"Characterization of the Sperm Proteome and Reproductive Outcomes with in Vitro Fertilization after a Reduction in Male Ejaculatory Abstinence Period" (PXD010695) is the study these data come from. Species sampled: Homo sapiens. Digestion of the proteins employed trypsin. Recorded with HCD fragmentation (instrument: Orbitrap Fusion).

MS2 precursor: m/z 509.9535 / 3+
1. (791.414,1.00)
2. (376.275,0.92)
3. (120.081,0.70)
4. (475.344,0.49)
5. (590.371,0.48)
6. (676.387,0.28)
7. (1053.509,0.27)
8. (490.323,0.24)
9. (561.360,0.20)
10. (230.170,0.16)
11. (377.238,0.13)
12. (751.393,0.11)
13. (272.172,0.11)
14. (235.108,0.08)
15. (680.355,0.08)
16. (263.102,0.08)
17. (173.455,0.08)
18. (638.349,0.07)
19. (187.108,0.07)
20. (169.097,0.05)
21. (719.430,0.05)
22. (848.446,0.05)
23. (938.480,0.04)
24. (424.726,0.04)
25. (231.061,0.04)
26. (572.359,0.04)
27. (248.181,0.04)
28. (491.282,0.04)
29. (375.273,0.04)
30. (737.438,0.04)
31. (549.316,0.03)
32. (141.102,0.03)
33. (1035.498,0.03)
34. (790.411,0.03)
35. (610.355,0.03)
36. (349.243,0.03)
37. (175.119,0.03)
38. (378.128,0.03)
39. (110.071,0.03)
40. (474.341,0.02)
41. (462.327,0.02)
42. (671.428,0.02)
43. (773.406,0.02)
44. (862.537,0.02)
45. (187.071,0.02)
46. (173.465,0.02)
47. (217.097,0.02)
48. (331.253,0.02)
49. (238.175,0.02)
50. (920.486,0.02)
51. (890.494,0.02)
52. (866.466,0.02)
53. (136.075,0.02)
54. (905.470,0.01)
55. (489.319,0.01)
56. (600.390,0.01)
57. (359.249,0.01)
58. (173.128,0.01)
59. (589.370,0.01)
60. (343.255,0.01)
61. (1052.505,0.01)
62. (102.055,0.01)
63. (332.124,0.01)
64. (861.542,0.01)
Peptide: [+229.1629]-FLADDFDVK[+229.1629]
Reliability: very high
Modifications: a TMT 6/10/11-plex tag on the N-terminus and a TMT 6/10/11-plex tag on K9
Precursor mass error: +0.0 ppm
Share of listed intensity explained: 81%
Bonds covered: 8 of 8
From protein: Conserved oligomeric Golgi complex subunit 7 (COG7, P83436)
Residues: 6-14
Precursor neutral mass: 1526.839 Da
Order taken from the database: none
Annotated peaks: F immonium = 120.08, internal AD = 187.07, intact tag = 230.17, internal DD = 231.06, internal DF-CO = 235.11, y(2)++ = 238.18, internal DF = 263.10, a(1) = 349.24, y(1)-NH3 = 359.25, y(1) = 376.28, b(1) = 377.24, internal DDF = 378.13, a(2) = 462.33, y(2) = 475.34, b(2) = 490.32, b(3) = 561.36, y(3)-H2O = 572.36, y(3) = 590.37, b(4) = 676.39, y(4)-H2O = 719.43, y(4) = 737.44, b(5)-H2O = 773.41, b(5) = 791.41, b(6) = 938.48, b(7)-H2O = 1035.50, b(7) = 1053.51